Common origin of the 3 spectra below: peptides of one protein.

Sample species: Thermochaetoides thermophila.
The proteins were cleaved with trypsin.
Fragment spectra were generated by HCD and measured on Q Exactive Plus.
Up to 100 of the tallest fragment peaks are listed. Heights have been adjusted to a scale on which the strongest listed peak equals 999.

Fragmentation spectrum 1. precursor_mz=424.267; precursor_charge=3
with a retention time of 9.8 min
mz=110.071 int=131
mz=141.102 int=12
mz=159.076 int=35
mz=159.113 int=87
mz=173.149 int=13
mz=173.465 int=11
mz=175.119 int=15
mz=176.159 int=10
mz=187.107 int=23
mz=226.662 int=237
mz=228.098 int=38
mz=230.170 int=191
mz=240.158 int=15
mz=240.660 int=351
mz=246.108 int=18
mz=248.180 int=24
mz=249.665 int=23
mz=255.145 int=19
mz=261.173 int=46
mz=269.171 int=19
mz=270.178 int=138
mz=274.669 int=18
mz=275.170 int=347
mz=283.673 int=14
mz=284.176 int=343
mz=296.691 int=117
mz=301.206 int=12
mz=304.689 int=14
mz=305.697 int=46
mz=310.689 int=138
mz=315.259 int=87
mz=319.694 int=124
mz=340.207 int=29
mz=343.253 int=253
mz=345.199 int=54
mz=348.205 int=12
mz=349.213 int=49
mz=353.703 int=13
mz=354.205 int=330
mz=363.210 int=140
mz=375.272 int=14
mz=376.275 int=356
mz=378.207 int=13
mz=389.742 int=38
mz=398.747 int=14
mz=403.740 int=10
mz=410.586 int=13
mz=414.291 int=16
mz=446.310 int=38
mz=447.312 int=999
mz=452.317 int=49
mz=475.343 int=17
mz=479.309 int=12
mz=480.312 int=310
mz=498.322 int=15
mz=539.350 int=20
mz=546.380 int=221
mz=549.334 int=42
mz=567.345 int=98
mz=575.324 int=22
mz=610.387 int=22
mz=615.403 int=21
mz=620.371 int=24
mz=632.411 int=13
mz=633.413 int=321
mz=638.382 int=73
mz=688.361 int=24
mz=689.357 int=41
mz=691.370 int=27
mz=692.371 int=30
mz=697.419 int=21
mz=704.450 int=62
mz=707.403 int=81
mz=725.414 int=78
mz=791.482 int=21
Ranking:
#1 [TMT6plex]-IHSASVAK[TMT6plex] 0.99
Peak identities:
447.312  y2
376.275  y1
240.660  b2++
275.170  b3-H2O++
284.176  b3++
354.205  b5-H2O++
633.413  y4
480.312  b2
343.253  b1
546.380  y3
230.170  whole tag
363.210  b5++
310.689  b4-H2O++
110.071  imm H
319.694  b4++
567.345  b3
315.259  a1
159.113  internal-SV-CO
707.403  b5-H2O
725.414  b5
638.382  b4
704.450  y5
452.317  a2
549.334  b3-H2O
228.098  internal-SAS-H2O
159.076  internal-SA
620.371  b4-H2O
187.107  internal-SV
610.387  a4
697.419  a5
791.482  y6
615.403  y4-H2O
539.350  a3
246.108  internal-SAS
403.740  b6-H2O++

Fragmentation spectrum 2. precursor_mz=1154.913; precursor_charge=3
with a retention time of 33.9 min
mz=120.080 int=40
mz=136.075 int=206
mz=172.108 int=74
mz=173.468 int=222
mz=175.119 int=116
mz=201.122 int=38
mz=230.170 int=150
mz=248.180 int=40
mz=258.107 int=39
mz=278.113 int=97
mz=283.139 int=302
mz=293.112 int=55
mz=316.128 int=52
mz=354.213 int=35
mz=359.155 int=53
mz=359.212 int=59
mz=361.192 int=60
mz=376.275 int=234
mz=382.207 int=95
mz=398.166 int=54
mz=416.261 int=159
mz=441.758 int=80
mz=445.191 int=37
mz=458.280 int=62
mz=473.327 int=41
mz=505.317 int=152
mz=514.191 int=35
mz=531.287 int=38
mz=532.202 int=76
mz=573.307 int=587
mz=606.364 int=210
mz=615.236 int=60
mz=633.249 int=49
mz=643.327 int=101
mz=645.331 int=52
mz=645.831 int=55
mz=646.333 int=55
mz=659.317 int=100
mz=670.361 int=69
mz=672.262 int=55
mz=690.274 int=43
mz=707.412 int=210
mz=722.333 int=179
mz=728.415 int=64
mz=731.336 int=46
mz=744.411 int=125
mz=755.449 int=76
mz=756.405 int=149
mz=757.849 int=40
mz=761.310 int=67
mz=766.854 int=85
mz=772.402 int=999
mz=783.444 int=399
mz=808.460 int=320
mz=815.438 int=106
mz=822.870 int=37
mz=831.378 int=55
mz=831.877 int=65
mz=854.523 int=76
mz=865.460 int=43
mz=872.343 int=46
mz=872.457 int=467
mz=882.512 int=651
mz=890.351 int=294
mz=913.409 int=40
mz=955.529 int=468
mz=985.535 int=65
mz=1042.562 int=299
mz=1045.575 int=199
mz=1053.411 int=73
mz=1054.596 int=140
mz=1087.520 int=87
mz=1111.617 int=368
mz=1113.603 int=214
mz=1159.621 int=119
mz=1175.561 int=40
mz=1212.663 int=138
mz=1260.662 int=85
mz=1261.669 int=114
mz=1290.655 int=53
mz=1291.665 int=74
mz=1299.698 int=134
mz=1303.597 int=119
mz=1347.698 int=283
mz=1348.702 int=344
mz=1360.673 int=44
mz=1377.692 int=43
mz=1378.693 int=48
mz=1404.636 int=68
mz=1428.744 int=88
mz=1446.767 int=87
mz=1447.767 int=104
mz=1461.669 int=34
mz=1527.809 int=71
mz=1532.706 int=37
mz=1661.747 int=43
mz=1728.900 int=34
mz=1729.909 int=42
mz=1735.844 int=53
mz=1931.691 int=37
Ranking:
#1 [TMT6plex]-EVDPLVYNMSLEDPGQVSFAGIGGLNDQIR 0.99
Peak identities:
882.512  b6
573.307  b3
872.457  y8
783.444  b5
1348.702  y13 isotope
283.139  internal-PGQ
1042.562  y10
1347.698  y13
1113.603  y11
136.075  imm Y
1045.575  b7
416.261  y3
230.170  whole tag
1159.621  b8
175.119  y1
1261.669  y12 isotope
815.438  y7
1447.767  y14 isotope
382.207  internal-PGQV
1428.744  y14-H2O
1446.767  y14
1260.662  y12
755.449  a5
1291.665  b9 isotope
670.361  b4
985.535  y9
458.280  b2
359.212  b1
398.166  internal-DPGQ
1290.655  b9
645.331  y5
1378.693  b10 isotope
1360.673  b10-NH3
1377.692  b10
1729.909  y17 isotope
120.080  imm F
531.287  y4
445.191  internal-SLED
1728.900  y17

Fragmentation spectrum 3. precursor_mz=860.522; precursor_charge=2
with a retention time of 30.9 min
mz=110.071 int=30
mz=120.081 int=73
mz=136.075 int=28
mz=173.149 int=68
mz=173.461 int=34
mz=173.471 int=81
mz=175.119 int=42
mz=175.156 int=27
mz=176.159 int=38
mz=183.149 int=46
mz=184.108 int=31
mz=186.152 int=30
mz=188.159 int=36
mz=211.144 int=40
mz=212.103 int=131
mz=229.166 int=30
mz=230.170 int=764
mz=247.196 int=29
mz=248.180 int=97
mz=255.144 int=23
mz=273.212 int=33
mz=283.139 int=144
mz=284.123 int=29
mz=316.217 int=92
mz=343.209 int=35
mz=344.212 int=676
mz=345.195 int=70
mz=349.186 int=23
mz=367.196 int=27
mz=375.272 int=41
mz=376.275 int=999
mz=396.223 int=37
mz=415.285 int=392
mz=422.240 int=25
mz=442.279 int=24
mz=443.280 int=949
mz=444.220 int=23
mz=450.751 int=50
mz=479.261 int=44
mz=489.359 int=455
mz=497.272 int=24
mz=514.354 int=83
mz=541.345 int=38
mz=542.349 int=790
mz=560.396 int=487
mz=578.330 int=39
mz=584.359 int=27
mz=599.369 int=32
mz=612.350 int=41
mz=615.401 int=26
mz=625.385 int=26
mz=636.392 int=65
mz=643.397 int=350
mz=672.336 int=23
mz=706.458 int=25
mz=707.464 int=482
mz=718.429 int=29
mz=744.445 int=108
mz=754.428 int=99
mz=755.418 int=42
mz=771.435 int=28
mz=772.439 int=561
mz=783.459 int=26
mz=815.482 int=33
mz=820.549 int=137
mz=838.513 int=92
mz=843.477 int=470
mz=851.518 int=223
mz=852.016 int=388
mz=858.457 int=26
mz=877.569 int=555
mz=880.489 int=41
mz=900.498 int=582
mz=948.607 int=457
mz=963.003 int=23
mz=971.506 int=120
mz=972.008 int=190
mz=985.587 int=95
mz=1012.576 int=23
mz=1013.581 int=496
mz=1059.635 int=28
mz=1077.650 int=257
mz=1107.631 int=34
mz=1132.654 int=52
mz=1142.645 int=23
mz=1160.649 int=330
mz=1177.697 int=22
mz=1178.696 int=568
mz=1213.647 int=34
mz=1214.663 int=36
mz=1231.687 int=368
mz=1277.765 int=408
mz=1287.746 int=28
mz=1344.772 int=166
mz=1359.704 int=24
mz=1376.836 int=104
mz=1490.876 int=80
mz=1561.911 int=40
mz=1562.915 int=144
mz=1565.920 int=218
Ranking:
#1 [TMT6plex]-NVVTEAGLFAIK[TMT6plex] 0.99
Peak identities:
376.275  y1
443.280  b2
542.349  b3
230.170  whole tag
344.212  b1
900.498  b7
1178.696  y9
772.439  b5
877.569  y6
1013.581  b8
560.396  y3
707.464  y4
843.477  b6
948.607  y7
489.359  y2
1277.765  y10
415.285  a2
852.016  precursor-NH3++
1231.687  b10
643.397  b4
1160.649  b9
1077.650  y8
851.518  precursor-H2O++
1344.772  b11
820.549  y5
744.445  a5
1376.836  y11
754.428  b5-H2O
985.587  a8
316.217  a1
514.354  a3
120.081  imm F
1132.654  a9
755.418  b5-NH3
1214.663  b10-NH3
815.482  a6
1059.635  y8-H2O
615.401  a4
625.385  b4-H2O
1142.645  b9-H2O

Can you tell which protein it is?
26S protease subunit RPT4 (26S protease subunit SUG2)-like protein (CTHT_0003750, G0RZQ0, Chaetomium thermophilum).

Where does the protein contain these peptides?
EVDPLVYNMSLEDPGQVSFAGIGGLNDQIR (116-145), IHSASVAK (317-324), NVVTEAGLFAIK (347-358).

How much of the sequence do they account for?
Residues covered: 50; residues in the protein: 391; coverage: 13%.